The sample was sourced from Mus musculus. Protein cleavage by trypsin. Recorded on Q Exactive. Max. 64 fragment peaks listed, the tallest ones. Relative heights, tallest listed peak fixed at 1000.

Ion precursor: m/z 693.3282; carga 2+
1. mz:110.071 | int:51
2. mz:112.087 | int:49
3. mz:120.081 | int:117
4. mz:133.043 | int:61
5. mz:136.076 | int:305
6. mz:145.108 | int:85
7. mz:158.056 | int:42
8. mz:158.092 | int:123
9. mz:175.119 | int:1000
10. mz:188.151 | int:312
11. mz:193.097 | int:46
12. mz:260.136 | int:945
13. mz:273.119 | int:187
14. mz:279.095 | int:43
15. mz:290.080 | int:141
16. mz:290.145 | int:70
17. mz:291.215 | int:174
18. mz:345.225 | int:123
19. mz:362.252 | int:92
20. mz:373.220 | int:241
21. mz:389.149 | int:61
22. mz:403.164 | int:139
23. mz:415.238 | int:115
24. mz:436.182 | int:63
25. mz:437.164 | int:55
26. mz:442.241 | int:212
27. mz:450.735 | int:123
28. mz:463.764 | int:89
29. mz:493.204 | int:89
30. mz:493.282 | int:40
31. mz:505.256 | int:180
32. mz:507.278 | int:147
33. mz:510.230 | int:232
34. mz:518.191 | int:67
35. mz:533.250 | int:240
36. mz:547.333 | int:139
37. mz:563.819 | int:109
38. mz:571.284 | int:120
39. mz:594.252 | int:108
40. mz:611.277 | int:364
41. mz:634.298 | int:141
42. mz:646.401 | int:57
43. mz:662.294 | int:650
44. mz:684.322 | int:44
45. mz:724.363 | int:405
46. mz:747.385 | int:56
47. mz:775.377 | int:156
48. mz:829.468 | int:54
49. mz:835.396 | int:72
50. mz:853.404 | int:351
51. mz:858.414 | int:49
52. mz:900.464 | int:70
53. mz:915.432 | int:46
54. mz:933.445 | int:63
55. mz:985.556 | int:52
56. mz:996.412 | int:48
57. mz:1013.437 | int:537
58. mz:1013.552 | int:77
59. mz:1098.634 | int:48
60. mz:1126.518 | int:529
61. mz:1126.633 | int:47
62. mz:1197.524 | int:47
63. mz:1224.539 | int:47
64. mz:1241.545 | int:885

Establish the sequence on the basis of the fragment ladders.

Given a precursor m/z of 693.3282 and a charge of 2+, the neutral mass equals 1384.642 Da.

y-ion ladder, read starting at the C-terminus, from H2O plus a proton (19.018):
y1 175.119: +156.101 = R
y2 290.145: +115.026 = D
y4 510.230: +220.085 = possibly G + Y
y5 611.277: +101.047 = T
y6 724.363: +113.086 = L/I
y7 853.404: +129.041 = E
y8 1013.437: +160.033 = C(+57.02)
y9 1126.518: +113.081 = L/I
From the end of the y ladder to the whole peptide (MH+): 259.13 = D with the terminal +144.10

b series | from N-terminus | start H+ (1.007):
b1 260.136: +259.129 = D with the terminal +144.10
b2 373.220: +113.084 = L/I
b3 533.250: +160.030 = C(+57.02)
b4 662.294: +129.044 = E
b5 775.377: +113.083 = L/I
b7 933.445: +158.068 = possibly A + S, or G + T
The gap from the last b ion to the whole peptide (MH+, less water) is 434.19, which corresponds to residues not identified by this step

Between the cleavages of b 933.445 and y 510.230, by the precursor mass: 57.02 = G
Between the cleavages of b 933.445 and y 290.145, by the precursor mass: 163.07 = Y

The sequence assigned to this spectrum is [+144.1021]-DLC[+57.0215]EITGYDR, and its computed mass is 1384.641 Da. Telling L from I takes more than these masses.

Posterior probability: 99%
Assignments:
175.119  y1
290.145  y2
510.230  y4
611.277  y5
724.363  y6
853.404  y7
1013.437  y8
1126.518  y9
260.136  b1
373.220  b2
533.250  b3
662.294  b4
775.377  b5
933.445  b7
158.092  y1-NH3
273.119  y2-NH3
436.182  y3-NH3
493.204  y4-NH3
594.252  y5-NH3
835.396  y7-H2O
996.412  y8-NH3
858.414  b6-H2O
915.432  b7-H2O
345.225  a2
505.256  a3
634.298  a4
747.385  a5
684.322  precursor-H2O++
279.095  internal YD
290.080  internal C[+57.0215]E
403.164  internal LC[+57.0215]E
437.164  internal TGYD
112.087  immonium R-NH3
133.043  immonium C(cam)
136.076  immonium Y
145.108  cleaved tag